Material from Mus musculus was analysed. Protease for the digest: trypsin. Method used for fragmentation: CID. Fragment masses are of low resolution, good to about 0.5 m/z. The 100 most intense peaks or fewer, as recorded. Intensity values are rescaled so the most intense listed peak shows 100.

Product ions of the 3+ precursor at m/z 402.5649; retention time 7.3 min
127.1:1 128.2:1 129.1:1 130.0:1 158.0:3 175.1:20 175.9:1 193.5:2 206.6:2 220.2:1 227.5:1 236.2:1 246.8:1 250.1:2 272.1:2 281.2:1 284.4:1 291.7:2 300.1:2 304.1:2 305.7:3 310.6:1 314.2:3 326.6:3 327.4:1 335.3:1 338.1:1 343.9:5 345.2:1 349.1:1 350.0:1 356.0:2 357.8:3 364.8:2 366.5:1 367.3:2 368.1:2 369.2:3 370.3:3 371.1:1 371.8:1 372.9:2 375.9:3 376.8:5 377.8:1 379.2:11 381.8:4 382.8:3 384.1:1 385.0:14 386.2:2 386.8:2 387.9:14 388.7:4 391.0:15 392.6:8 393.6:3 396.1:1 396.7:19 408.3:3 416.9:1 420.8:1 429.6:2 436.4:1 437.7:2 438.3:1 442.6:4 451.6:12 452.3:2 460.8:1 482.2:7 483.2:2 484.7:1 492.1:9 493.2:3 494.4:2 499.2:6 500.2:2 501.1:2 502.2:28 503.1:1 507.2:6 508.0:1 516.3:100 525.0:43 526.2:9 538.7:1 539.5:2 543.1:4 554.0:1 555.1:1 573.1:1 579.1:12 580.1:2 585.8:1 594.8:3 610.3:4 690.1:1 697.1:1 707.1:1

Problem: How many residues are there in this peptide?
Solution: 8 amino acid residues.

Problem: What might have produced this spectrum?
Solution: (+229.16)-RLQSTSER
Est. probability: 0.99

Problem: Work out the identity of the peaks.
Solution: 158.0 y1-NH3; 175.1 y1; 193.5 b1++; 304.1 y2; 391.0 y3; 396.7 parent-H2O+++; 408.3 b5++; 451.6 b6++; 482.2 b2-NH3; 483.2 b2-NH3 13C; 492.1 y4; 493.2 y4 13C; 499.2 b2; 500.2 b2 13C; 516.3 b7++; 579.1 y5; 580.1 y5 13C

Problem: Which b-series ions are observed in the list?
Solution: b1, b2, b5, b6 and b7.

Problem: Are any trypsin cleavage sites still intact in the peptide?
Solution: It contains 1, located after R1.